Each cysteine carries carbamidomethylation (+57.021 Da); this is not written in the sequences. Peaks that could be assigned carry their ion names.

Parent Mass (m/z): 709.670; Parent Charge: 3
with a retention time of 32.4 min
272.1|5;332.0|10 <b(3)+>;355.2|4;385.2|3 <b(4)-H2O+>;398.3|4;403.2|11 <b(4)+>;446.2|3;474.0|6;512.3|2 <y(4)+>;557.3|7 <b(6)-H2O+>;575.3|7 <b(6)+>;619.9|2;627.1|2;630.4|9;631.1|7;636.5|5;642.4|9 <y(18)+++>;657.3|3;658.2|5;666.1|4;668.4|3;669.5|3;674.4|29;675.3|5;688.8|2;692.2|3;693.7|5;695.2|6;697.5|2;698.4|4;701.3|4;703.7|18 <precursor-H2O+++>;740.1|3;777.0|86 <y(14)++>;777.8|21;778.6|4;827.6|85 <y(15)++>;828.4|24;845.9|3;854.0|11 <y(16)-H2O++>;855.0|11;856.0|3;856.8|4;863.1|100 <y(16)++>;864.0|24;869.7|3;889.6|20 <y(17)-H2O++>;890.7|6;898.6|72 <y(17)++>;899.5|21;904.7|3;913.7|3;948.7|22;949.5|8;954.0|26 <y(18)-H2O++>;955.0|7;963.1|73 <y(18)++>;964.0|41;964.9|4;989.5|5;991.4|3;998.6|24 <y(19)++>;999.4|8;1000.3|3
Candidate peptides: {"MAEAATPSGEAEEILDHVEK": 0.99}
Formula: C89H143N23O35S
Calculated monoisotopic mass: 2125.9838 Da
Explained intensity: 61%
Bonds covered: 7 of 19
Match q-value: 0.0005
Organism: Eubacterium limosum
Observed mass: 2125.988 Da
Residues the ladder does not order: P7-D16, H17-K20

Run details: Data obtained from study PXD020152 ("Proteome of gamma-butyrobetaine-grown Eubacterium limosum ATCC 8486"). The sample was obtained from Eubacterium limosum. The sample: strain: ATCC 8486; genome: CP019962.1; material: cells; treatment: gamma-butyrobetaine as growth substrate; dose: 50 mM; medium: defined anaerobic low salt medium. The proteins were cleaved with trypsin. The instrument in this experiment was Orbitrap Fusion. Expect fragment mass errors of up to 0.5 m/z.